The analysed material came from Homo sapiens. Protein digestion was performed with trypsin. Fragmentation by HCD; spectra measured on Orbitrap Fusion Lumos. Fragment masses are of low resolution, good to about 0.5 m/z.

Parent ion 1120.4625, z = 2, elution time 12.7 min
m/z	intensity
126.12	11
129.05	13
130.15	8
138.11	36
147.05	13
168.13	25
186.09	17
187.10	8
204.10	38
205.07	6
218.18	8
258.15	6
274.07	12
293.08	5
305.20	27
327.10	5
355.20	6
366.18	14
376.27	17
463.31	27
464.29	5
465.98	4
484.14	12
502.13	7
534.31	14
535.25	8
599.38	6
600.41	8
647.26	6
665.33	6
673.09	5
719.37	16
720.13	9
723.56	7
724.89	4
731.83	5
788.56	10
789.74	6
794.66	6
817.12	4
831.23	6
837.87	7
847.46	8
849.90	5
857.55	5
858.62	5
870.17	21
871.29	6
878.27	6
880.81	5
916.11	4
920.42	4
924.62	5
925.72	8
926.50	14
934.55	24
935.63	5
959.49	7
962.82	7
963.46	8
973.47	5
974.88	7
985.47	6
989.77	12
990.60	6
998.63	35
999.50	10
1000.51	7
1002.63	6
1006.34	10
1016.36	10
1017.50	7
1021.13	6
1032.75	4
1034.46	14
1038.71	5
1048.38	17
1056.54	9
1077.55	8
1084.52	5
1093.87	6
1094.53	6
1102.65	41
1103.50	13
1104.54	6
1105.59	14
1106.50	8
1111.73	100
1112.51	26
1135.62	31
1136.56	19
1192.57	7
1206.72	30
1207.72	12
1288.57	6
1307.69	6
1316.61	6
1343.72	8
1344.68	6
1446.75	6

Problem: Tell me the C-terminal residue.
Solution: The residue is lysine (K).

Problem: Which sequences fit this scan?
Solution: EDAGEYECHASNSQGQASASAK
Est. probability: 99%
Competing matches: none in contention

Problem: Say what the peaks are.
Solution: 1111.73 p-H2O 2+, 998.63 y20 2+, 1135.62 y12, 1206.72 y13, 305.20 y3, 463.31 y5, 934.55 y10, 870.17 y17 2+, 1136.56 y12 M+1, 376.27 y4, 719.37 y8, 1034.46 b9, 534.31 y6, 1105.59 b10, 147.05 y1, 1207.72 y13 M+1, 484.14 b5-H2O, 788.56 y16 2+, 1016.36 b9-H2O, 1006.34 a9, 1106.50 b10 M+1, 218.18 y2, 847.46 y9, 1343.72 y14, 1192.57 b11, 502.13 b5, 1017.50 b9-H2O M+1, 665.33 b6, 1344.68 y14 M+1, 1288.57 b12-H2O, 355.20 b4-H2O, 1446.75 y15, 647.26 b6-H2O, 935.63 y10 M+1, 464.29 y5 M+1